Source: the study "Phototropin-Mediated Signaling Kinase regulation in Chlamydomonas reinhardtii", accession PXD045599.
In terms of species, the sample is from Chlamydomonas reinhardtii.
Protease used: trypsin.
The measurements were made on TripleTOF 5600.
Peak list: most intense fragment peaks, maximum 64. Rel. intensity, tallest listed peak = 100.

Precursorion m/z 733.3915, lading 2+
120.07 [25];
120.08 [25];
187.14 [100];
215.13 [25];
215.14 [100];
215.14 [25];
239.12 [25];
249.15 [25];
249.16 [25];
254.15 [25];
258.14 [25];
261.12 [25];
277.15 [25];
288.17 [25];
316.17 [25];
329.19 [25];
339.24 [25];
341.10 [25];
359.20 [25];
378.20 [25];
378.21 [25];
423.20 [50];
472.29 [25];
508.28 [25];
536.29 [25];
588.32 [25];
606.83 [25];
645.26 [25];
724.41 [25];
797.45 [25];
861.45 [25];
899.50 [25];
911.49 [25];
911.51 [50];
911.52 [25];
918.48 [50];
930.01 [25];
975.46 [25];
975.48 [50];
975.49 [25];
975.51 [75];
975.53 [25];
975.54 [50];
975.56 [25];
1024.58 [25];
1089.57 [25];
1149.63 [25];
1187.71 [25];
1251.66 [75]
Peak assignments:
- y3, 423.20
- y4, 536.29
- y7, 861.45
- y8, 918.48
- y9, 975.49
- y11, 1251.66
- b2, 215.14
- b3, 378.20
- y4-CH4SO, 472.29
- y7-CH4SO, 797.45
- y9-CH4SO, 911.51
- y10-CH4SO, 1024.58
- a2, 187.14
Proposed peptides:
1. TLYLGGPEVLTM[+15.9949]R: 99%
Formula: C65H108N16O20S
Share of listed intensity explained: 33%
Backbone bonds with an ion: 7 of 12
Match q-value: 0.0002
Species: Chlamydomonas reinhardtii
Neutral mass: 1464.768 Da
Residues whose order the peaks leave open: T1-L2, P7-V9, T11-R13